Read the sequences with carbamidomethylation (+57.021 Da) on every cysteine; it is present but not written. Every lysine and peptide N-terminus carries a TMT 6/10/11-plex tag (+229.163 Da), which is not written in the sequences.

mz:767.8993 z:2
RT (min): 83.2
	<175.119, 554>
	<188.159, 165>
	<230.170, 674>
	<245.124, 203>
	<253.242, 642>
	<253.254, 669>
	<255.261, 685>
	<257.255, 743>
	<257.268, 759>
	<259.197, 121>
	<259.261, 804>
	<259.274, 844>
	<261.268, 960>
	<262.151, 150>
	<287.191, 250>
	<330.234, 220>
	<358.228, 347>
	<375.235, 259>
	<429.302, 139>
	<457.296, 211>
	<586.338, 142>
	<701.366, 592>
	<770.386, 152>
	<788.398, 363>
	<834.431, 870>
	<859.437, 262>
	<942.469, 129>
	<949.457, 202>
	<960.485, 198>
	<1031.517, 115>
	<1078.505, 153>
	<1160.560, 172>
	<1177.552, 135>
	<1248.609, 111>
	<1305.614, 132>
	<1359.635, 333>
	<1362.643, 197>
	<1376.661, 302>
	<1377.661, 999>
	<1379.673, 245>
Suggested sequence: GAVEDSATAEISR [firm, 99%]
PTMs: only the fixed ones
Theoretical neutral mass: 1533.7838 Da
Mass error: +0.2 ppm
Matched intensity: 43%
Bond coverage: 12 of 12
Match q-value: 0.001
Observed mass: 1533.784 Da
Residues the ladder does not order: none
Labelled peaks: 175.119 -> y1+, 230.170 -> tag ion, 245.124 -> y2-NH3+, 259.197 -> a1+, 262.151 -> y2+, 287.191 -> b1+, 330.234 -> a2+, 358.228 -> b2+, 375.235 -> y3+, 429.302 -> a3+, 457.296 -> b3+, 586.338 -> b4+, 701.366 -> b5+, 770.386 -> b6-H2O+, 788.398 -> b6+, 834.431 -> y8+, 859.437 -> b7+, 942.469 -> b8-H2O+, 949.457 -> y9+, 960.485 -> b8+, 1031.517 -> b9+, 1078.505 -> y10+, 1160.560 -> b10+, 1248.609 -> y12+

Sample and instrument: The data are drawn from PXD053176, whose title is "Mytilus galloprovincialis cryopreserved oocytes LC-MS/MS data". Taxonomy: Mytilus galloprovincialis. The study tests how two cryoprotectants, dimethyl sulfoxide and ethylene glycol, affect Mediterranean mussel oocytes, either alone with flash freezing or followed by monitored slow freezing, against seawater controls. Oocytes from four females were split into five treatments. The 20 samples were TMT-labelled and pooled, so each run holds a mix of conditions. The sample: material: oocytes; multiplexed conditions: seawater control, DMSO 1.5 M, ethylene glycol 1.5 M, each cryoprotectant with flash freezing or monitored slow freezing; fraction: 1. Enzyme used for proteolysis: trypsin. Measured on LTQ Orbitrap Elite.